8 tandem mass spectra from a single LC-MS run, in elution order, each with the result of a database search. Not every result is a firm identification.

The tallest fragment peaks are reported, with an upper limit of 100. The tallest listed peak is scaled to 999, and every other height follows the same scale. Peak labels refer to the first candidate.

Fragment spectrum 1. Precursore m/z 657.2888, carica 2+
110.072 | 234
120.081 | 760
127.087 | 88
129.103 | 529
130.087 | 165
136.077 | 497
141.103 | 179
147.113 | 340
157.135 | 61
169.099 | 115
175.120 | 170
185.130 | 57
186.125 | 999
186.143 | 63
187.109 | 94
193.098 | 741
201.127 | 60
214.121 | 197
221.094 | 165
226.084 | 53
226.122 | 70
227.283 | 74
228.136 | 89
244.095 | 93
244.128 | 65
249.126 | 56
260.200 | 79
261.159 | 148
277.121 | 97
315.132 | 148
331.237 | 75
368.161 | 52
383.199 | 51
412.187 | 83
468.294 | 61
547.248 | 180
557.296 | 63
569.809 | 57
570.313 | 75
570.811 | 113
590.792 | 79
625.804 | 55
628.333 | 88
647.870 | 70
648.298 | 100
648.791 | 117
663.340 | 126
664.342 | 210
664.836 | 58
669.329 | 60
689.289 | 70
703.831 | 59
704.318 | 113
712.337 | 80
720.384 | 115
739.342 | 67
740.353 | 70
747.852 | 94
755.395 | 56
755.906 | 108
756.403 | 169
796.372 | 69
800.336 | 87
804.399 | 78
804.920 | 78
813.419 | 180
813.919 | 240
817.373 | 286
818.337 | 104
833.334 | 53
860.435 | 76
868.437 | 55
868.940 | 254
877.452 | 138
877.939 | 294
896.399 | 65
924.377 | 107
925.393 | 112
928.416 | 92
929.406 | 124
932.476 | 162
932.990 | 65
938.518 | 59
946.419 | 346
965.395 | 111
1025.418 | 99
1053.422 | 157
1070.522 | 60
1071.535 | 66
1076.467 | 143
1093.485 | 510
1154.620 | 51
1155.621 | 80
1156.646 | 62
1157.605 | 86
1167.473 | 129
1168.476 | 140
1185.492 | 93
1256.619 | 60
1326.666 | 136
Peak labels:
147.113	y1+ +K
261.159	y2+ +N
412.187	y3+ +E[Cation:Na]
817.373	y6+ +YIE
946.419	y7+ +E
1093.485	y8+ +F
547.248	y8++
221.094	b2+ +GY
368.161	b3+ +F
1053.422	b8+
1167.473	b9+ +N
129.103	y1-H2O+
130.087	y1-NH3+
244.128	y2-NH3+
800.336	y6-NH3+
928.416	y7-H2O+
929.406	y7-NH3+
1076.467	y8-NH3+
193.098	a2+
120.081	F immonium
136.077	Y immonium
1168.476	b9+ iso1
Best hit: GYFEYIEENK and a sodium ion in place of a proton (+21.982 Da), position not fixed by the fragments
Chance of being right: 0.90
Observed mass: 1312.563 Da

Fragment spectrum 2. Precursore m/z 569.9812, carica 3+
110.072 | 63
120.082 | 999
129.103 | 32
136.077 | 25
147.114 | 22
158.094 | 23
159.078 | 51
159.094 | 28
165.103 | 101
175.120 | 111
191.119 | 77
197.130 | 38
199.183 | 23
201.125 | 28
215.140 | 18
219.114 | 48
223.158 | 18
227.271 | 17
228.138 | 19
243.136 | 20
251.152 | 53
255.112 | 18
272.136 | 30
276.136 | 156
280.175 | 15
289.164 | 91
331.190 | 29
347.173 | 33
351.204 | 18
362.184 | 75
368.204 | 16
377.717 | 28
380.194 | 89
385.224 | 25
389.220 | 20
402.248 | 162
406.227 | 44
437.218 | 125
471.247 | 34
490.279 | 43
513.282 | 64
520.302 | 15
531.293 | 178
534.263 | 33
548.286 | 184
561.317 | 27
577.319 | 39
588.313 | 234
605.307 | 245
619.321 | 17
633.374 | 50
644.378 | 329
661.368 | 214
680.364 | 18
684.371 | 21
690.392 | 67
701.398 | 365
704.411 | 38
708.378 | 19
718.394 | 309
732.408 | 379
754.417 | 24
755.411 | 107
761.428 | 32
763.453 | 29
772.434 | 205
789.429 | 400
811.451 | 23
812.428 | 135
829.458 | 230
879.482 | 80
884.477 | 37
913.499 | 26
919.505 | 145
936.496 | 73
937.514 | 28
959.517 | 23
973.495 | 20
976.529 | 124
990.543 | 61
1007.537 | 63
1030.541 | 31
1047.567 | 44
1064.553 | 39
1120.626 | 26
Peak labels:
175.120	y1+ +R
289.164	y2+ +N
402.248	y3+ +L
588.313	y4+ +E[Carbamidomethyl]
701.398	y5+ +L
351.204	y5++
829.458	y6+ +Q
976.529	y7+ +F
1047.567	y8+ +A
251.152	b2+ +HL
380.194	b3+ +E
548.286	b5+ +PA
661.368	b6+ +L
331.190	b6++
732.408	b7+ +A
879.482	b8+ +F
1007.537	b9+ +Q
1120.626	b10+ +L
158.094	y1-NH3+
272.136	y2-NH3+
385.224	y3-NH3+
684.371	y5-NH3+
811.451	y6-H2O+
812.428	y6-NH3+
406.227	y6-H2O++
1030.541	y8-NH3+
362.184	b3-H2O+
223.158	a2+
633.374	a6+
704.411	a7+
191.119	AF-CO internal
215.140	LE-CO internal
219.114	AF internal
228.138	LN internal
243.136	LE internal
276.136	FQ internal
347.173	AFQ internal
389.220	FQL internal
110.072	H immonium
120.082	F immonium
Best hit: HLEPALAFQLE[Carbamidomethyl]LNR
Chance of being right: 0.70
Observed mass: 1706.922 Da

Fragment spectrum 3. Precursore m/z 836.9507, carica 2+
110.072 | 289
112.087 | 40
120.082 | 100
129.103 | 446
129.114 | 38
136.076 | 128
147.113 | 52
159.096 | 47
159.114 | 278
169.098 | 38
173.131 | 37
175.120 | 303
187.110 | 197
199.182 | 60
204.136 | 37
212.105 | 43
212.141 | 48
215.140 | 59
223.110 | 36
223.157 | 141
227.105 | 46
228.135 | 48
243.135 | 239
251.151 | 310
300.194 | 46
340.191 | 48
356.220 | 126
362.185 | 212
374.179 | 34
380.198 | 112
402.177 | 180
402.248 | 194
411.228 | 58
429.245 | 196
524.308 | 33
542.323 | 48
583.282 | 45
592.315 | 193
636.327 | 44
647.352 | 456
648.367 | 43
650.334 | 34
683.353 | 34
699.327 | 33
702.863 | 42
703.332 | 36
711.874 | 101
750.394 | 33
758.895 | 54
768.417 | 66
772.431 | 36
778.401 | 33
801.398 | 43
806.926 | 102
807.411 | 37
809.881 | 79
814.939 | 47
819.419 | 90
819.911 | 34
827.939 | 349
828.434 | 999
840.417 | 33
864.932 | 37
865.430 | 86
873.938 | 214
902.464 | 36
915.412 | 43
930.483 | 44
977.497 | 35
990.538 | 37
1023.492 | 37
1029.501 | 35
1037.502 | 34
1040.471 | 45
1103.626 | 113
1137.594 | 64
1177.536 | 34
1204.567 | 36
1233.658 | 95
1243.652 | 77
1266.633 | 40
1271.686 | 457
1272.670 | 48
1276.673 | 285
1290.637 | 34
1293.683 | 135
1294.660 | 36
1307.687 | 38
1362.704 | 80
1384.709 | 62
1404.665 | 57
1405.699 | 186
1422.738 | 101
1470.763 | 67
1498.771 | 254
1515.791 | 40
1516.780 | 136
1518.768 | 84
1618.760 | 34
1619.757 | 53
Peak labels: none made
Best hit: no peptide assigned
Observed mass: 1671.887 Da

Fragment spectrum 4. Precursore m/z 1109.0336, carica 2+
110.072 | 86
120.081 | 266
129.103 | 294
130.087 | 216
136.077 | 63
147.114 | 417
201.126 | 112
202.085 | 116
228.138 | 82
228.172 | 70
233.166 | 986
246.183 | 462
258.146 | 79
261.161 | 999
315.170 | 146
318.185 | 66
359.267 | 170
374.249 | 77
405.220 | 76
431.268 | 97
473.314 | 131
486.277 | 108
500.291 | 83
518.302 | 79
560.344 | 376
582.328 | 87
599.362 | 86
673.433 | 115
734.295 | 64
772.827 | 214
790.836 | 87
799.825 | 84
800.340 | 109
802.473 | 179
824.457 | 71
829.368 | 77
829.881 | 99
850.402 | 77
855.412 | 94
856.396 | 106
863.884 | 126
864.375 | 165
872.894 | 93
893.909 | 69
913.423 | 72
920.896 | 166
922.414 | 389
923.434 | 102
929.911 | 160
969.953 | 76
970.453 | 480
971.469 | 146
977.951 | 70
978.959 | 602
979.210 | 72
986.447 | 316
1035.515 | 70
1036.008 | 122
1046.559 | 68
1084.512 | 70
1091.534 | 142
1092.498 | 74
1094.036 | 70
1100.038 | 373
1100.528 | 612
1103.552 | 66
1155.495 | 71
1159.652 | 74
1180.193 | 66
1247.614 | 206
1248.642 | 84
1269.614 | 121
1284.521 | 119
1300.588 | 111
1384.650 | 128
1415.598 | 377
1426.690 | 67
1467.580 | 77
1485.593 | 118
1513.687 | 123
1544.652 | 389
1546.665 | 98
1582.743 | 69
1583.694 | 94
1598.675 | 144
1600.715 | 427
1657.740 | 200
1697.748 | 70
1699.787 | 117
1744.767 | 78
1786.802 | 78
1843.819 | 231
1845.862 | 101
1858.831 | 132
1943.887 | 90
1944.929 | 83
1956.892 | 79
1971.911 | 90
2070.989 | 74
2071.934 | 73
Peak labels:
147.114	y1+ +K
246.183	y2+ +V
359.267	y3+ +L
473.314	y4+ +N
560.344	y5+ +S
673.433	y6+ +I
802.473	y7+ +E
1046.559	y9+ +ED
1247.614	y11+ +NS
1513.687	y13+ +E[Cation:Na]D
1600.715	y14+ +S
1699.787	y15+ +V
850.402	y15++
1786.802	y16+ +S
893.909	y16++
1843.819	y17+ +G
922.414	y17++
1956.892	y18+ +I
978.959	y18++
1035.515	y19++ +I
261.161	b2+ +FI
374.249	b3+ +I
431.268	b4+ +G
518.302	b5+ +S
855.412	b8+ +VSE[Cation:Na]
970.453	b9+ +D
1084.512	b10+ +N
1300.588	b12+ +SE
1415.598	b13+ +D
1544.652	b14+ +E
1657.740	b15+ +I
1744.767	b16+ +S
1858.831	b17+ +N
1971.911	b18+ +L
2070.989	b19+ +V
129.103	y1-H2O+
130.087	y1-NH3+
228.172	y2-H2O+
1583.694	y14-NH3+
913.423	y17-H2O++
969.953	y18-H2O++
500.291	b5-H2O+
599.362	b6-H2O+
233.166	a2+
1100.038	parent-H2O++
1100.528	parent-NH3++
201.126	IS internal
202.085	NS internal
228.138	NL internal
258.146	IGS internal
315.170	ISN internal
120.081	F immonium
1036.008	y19++ iso1
Best hit: FIIGSVSEDNSEDEISNLVK, carrying a sodium ion in place of a proton (+21.982 Da) at an undetermined site
Chance of being right: 0.90
Observed mass: 2216.053 Da

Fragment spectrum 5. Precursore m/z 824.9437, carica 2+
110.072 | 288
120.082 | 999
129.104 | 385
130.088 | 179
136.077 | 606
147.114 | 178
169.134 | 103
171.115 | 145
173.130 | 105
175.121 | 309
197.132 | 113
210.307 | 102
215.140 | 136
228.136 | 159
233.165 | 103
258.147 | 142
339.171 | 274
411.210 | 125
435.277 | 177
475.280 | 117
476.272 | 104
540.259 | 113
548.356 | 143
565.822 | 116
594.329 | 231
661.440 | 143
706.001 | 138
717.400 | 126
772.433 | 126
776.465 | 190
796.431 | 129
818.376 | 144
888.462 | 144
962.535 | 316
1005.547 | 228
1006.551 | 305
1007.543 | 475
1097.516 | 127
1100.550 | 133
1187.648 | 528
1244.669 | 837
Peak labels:
175.121	y1+ +R
435.277	y3+ +FL
548.356	y4+ +L
661.440	y5+ +L
776.465	y6+ +D
962.535	y7+ +E[Carbamidomethyl]
1187.648	y9+ +PQ
594.329	y9++
1244.669	y10+ +G
171.115	b2+ +IG
258.147	b3+ +S
120.082	F immonium
Best hit: IGSFGPQE[Carbamidomethyl]DLLFLR
Chance of being right: 0.75
Observed mass: 1647.873 Da

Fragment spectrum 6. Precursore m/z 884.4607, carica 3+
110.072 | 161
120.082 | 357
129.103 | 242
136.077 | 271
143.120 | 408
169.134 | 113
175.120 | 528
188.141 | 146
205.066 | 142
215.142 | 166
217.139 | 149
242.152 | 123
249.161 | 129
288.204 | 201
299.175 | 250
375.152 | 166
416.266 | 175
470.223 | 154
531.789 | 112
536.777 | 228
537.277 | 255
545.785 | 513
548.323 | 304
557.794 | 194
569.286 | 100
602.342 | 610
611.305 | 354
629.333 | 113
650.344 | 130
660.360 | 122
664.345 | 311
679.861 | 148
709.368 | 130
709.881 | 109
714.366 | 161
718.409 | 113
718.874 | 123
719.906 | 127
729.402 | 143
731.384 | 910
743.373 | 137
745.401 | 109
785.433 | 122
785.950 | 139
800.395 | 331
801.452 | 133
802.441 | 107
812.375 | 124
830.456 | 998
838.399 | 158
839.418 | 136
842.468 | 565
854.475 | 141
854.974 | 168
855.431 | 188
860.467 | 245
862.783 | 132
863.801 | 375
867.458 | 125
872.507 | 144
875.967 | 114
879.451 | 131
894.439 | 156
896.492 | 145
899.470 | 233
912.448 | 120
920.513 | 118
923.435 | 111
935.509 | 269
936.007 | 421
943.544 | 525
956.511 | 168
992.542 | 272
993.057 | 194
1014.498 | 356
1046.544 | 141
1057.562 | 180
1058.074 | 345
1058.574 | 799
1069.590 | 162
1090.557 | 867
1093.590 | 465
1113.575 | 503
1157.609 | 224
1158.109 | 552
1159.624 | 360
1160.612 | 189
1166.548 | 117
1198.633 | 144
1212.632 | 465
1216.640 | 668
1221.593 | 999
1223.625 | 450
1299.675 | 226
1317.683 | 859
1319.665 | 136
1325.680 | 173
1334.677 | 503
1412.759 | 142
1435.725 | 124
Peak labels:
175.120	y1+ +R
288.204	y2+ +L
416.266	y3+ +Q
602.342	y4+ +W
731.384	y5+ +E
830.456	y6+ +V
943.544	y7+ +L
1058.574	y8+ +D
1159.624	y9+ +T
1216.640	y10+ +G
1317.683	y11+ +T
242.152	b2+ +LQ
664.345	b5+ +VEH[Carbamidomethyl]
860.467	b7+ +PV
1090.557	b9+ +TE
545.785	b9++
1221.593	b10+ +M
611.305	b10++
1334.677	b11+ +I
1435.725	b12+ +T
714.366	y5-NH3+
1198.633	y10-H2O+
1299.675	y11-H2O+
650.344	y11-H2O++
1412.759	y12-H2O+
743.373	b6-H2O+
842.468	b7-H2O+
536.777	b9-H2O++
537.277	b9-NH3++
709.368	b12-H2O++
215.142	IT internal
375.152	TGTD internal
110.072	H immonium
Best hit: LQVEH[Carbamidomethyl]PVTEMITGTDLVEWQLR
Chance of being right: 0.35
Not ruled out: LQVE[Carbamidomethyl]HPVTEMITGTDLVEWQLR, probability 0.20; [Carbamidomethyl]-LQVEHPVTEMITGTDLVEWQLR, probability 0.15
The peaks do not settle the modification site.
Observed mass: 2650.360 Da

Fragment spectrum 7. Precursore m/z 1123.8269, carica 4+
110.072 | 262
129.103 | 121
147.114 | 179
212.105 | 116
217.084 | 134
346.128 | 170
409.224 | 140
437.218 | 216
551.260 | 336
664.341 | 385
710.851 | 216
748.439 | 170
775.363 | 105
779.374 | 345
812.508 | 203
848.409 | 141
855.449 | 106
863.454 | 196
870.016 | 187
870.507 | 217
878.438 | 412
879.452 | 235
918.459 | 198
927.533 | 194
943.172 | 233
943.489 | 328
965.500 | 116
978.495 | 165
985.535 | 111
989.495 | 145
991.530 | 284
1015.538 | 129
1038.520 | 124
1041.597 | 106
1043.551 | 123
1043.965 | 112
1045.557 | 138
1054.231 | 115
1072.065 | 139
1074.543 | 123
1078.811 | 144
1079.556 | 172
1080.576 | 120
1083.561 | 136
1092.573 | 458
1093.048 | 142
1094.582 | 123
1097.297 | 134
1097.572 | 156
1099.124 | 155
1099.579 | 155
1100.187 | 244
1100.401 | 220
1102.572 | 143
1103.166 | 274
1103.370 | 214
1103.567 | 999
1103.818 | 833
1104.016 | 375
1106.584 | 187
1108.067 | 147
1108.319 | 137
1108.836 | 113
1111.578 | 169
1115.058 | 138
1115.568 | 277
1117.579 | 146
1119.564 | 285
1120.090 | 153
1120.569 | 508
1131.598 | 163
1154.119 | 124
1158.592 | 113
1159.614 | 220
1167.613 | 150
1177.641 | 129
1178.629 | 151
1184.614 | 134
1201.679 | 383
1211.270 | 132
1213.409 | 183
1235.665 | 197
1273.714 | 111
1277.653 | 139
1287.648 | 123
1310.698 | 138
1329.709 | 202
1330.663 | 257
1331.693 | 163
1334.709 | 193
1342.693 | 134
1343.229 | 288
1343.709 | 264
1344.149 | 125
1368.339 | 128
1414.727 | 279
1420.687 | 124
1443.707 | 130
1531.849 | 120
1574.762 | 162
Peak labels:
147.114	y1+ +K
748.439	y6+
863.454	y7+ +N[Deamidated]
978.495	y8+ +D
918.459	y16++
1342.693	y24++
437.218	b4+
551.260	b5+ +N
664.341	b6+ +I
779.374	b7+ +D
878.438	b8+ +V
991.530	b9+ +L
1120.569	b10+ +E
1420.687	b13+ +GNE
710.851	b13++
848.409	b15++ +QF
129.103	y1-H2O+
1074.543	y9-NH3+
1310.698	y24-CH4SO++
1102.572	b10-H2O+
1103.567	b10-NH3+
409.224	a4+
1092.573	a10+
1119.564	parent-NH3++++
110.072	H immonium
Best hit: LGEHNIDVLEGNEQFINAAKIITHPNFNGNTLDN[Deamidated]DIM[Oxidation]LIK
Chance of being right: 0.85
Observed mass: 4491.278 Da; Order taken from the database: L1-H4, G11-E13, Q14-F15, N17-H24, P25-L32, D35-I39

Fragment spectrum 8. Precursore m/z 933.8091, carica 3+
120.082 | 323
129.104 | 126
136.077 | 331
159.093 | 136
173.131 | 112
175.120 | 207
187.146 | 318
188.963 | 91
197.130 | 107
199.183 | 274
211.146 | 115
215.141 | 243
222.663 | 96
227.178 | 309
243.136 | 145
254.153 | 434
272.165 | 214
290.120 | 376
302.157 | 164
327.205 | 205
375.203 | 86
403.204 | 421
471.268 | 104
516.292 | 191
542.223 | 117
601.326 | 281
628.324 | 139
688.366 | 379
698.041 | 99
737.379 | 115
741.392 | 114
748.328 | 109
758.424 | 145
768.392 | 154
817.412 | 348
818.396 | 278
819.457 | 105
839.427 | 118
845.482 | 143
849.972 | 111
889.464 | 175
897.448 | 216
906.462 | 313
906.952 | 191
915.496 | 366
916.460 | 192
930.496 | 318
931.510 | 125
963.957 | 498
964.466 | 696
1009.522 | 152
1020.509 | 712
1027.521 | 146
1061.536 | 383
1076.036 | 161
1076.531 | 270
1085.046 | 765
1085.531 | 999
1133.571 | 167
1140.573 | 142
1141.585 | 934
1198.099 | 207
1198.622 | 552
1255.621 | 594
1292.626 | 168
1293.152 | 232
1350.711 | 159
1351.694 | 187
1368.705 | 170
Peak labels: none made
Best hit: not identified
Observed mass: 2798.405 Da

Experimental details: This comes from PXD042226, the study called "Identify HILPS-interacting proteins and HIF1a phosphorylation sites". In terms of species, the sample is from Homo sapiens. Experimental condition: material: RNA pull-down eluate; treatment: bait: biotinylated sense HILPS RNA. The digestion used trypsin. Recorded with HCD fragmentation (instrument: Q Exactive).